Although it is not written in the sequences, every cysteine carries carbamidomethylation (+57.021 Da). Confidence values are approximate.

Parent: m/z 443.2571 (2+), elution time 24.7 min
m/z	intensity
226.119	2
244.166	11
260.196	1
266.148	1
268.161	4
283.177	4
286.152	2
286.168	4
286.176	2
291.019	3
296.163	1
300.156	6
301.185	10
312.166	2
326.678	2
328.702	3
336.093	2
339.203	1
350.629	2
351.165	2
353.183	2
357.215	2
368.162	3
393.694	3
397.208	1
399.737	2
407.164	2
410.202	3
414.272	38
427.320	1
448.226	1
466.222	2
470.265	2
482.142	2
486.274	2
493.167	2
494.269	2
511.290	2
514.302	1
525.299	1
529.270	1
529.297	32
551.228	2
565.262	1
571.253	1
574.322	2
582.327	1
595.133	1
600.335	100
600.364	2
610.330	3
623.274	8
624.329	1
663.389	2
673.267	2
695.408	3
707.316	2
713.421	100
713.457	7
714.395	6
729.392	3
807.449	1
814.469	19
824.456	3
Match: ATLADLGPK
Confidence in the match: 99%
Theoretical neutral mass: 884.4967 Da
Error: +3.3 ppm
Matched intensity: 75%
Bond coverage: 7 of 8
Measured neutral mass: 884.500 Da
Stretches of unproven order: P8-K9
Marked peaks:
226.119	2	?
244.166	11	y2
260.196	1	?
266.148	1	?
268.161	4	?
283.177	4	y3-H2O
286.152	2	?
286.168	4	?
286.176	2	b3
291.019	3	?
296.163	1	?
300.156	6	internal-LAD
301.185	10	y3
312.166	2	?
326.678	2	?
328.702	3	?
336.093	2	?
339.203	1	b4-H2O
350.629	2	?
351.165	2	?
353.183	2	?
357.215	2	b4
368.162	3	?
393.694	3	?
397.208	1	?
399.737	2	?
407.164	2	?
410.202	3	?
414.272	38	y4
427.320	1	?
448.226	1	?
466.222	2	?
470.265	2	?
482.142	2	?
486.274	2	?
493.167	2	?
494.269	2	?
511.290	2	y5-H2O
514.302	1	?
525.299	1	?
529.270	1	?
529.297	32	y5
551.228	2	?
565.262	1	?
571.253	1	?
574.322	2	?
582.327	1	y6-H2O
595.133	1	?
600.335	100	y6
600.364	2	?
610.330	3	?
623.274	8	?
624.329	1	b7-H2O
663.389	2	?
673.267	2	?
695.408	3	y7-H2O
707.316	2	?
713.421	100	y7
713.457	7	?
714.395	6	?
729.392	3	?
807.449	1	?
814.469	19	y8
824.456	3	?

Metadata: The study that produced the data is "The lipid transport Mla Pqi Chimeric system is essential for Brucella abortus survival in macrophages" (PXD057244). Sample from Brucella abortus. Recorded for this sample: material: cell lysate; extract: Strep-tag affinity pull-down of MpcA (MagStrep XT beads). Proteins were cut into peptides with trypsin. Acquisition instrument: timsTOF Pro.